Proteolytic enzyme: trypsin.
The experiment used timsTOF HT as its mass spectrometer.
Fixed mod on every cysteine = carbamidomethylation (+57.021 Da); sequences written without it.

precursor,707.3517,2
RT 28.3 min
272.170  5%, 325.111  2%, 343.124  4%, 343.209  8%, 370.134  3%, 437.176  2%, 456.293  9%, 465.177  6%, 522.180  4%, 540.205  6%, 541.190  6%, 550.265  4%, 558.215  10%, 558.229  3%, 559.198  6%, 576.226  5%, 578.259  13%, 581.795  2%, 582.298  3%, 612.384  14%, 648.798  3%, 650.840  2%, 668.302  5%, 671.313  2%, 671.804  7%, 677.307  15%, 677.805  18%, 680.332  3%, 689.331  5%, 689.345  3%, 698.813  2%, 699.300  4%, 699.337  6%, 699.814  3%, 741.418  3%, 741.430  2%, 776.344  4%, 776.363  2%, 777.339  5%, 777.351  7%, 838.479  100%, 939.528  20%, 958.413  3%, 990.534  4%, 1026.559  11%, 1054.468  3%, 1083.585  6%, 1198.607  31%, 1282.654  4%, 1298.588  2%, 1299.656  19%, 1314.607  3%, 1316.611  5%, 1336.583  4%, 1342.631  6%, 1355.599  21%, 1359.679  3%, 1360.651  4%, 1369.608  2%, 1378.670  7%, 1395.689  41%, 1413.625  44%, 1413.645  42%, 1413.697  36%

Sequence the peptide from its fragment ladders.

With a charge of 2+, the precursor at m/z 707.3517 amounts to 1412.689 Da as a neutral molecule.

For the y series, read from the C-terminus and start from water plus a proton (19.018):
y2 272.170: +253.152 = a gap that fits P + R (order open)
y3 343.209: +71.039 = A
y4 456.293: +113.084 = L/I
y(n) 612.384: +156.091 = a gap that fits R, or G + V (order open)
y(n) 741.430: +129.046 = E
y(n) 838.479: +97.049 = P
y(n) 939.528: +101.049 = T
y(n) 1026.559: +87.031 = S
y(n) 1083.585: +57.026 = G
y(n) 1198.607: +115.022 = perhaps D
y(n) 1299.656: +101.049 = T
From the final y ion to the full peptide (MH+): 114.04 = N

b ladder, read from the N-terminal end, beginning with a proton (1.007):
b(n) 576.226: +575.219 = a gap of unknown composition
b(n) 958.413: +382.187 = a gap of unknown composition

Together the steps give NT(115.022 Da)GSTPE(156.091 Da)LA(253.152 Da), with each open stretch written as its mass. Mass does not tell L from I, so L stands for either.

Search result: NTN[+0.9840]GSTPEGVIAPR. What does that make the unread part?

N[+0.9840] accounts for the 115.022 gap (calc. 115.027).
GV accounts for the 156.091 gap (calc. 156.090).
PR accounts for the 253.152 gap (calc. 253.154).
Whole peptide: calculated 1412.690 Da, measured 1412.689.

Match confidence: firm, 99%
Peak annotations: [(272.17, "y2"), (343.21, "y3"), (456.29, "y4"), (612.38, "y6"), (741.43, "y7"), (838.48, "y8"), (939.53, "y9"), (1026.56, "y10"), (1083.59, "y11"), (1198.61, "y12"), (1299.66, "y13"), (576.23, "b6"), (958.41, "b10"), (370.13, "b4-H2O"), (558.22, "b6-H2O"), (559.20, "b6-NH3"), (1054.47, "b11-NH3"), (1413.70, "p")]